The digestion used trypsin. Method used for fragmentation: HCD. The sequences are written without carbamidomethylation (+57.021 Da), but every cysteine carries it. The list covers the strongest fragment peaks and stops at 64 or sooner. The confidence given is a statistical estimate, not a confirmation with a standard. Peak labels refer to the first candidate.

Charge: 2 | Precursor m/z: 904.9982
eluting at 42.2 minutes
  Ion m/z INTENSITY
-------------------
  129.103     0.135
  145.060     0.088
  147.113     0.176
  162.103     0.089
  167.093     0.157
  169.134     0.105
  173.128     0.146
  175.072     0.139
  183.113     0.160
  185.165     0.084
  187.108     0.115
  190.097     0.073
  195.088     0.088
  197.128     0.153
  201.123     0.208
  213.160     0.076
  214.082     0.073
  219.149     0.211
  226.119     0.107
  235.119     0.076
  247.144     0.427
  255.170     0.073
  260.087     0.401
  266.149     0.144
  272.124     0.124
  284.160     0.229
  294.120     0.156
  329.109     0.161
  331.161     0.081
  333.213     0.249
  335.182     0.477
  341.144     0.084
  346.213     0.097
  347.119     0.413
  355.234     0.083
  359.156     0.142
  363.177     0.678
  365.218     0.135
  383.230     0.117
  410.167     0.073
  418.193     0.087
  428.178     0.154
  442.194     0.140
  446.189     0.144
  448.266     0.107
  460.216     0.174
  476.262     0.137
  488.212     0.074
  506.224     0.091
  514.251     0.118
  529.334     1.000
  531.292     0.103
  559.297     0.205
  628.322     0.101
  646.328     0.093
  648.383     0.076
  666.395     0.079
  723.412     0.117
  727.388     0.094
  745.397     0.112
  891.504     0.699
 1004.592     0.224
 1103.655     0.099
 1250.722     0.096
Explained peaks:
147.113,y1
333.213,y3
529.334,y5
666.395,y6
723.412,y7
891.504,y9
1004.592,y10
1103.655,y11
1250.722,y12
201.123,b2
129.103,y1-H2O
648.383,y6-H2O
183.113,b2-H2O
442.194,b5-H2O
173.128,a2
226.119,internal PAG
260.087,internal SGD
266.149,internal PVS-H2O
272.124,internal GDV
284.160,internal PVS
346.213,internal VFV
347.119,internal SSGD
359.156,internal SGDV
363.177,internal PAGH
383.230,internal PVSV
559.297,internal PAGHPV
Top hit: LSSGDVFVIPAGHPVSVK
Estimated probability: 0.99
Precursor mass error: -0.8 ppm
Explained intensity: 56%
Order not fixed by the main ion series: L1-S2, S3-V6, P10-A11, P14-V15, S16-V17